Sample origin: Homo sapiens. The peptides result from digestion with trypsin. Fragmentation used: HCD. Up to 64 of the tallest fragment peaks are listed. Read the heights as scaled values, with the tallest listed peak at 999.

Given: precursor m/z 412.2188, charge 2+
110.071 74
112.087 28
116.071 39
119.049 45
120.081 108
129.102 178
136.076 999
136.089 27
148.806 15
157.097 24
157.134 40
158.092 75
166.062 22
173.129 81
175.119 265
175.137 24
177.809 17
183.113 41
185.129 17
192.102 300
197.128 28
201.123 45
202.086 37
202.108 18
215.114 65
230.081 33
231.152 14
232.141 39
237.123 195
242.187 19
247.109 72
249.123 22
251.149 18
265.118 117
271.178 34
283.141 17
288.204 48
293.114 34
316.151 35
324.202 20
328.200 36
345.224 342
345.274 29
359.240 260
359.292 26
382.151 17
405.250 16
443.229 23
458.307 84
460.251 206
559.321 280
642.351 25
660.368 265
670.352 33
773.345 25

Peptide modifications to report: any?
Nope.

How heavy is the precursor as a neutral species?
822.423 Da. Working: subtract the proton mass 1.00728 from the m/z, then multiply by 2.

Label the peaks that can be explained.
y1 +R (175.119); y2 +G (232.141); y3 +L (345.224); y4 +D (460.251); y5 +V (559.321); y6 +T (660.368); b2 +YT (265.118); y1-NH3 (158.092); y2-NH3 (215.114); y3-NH3 (328.200); y4-NH3 (443.229); y6-H2O (642.351); b2-H2O (247.109); a2 (237.123); int(TV-CO) (173.129); int(TV-H2O) (183.113); int(TV) (201.123); int(TVD) (316.151); R-NH3 immonium (112.087); Y immonium (136.076)

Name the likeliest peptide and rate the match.
YTVDLGR
Certainty: 99%
Competing matches: none in contention

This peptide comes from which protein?
Polymeric immunoglobulin receptor (PIGR, P01833), residues 140 to 146.

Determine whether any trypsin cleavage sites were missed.
Missed cleavages: none.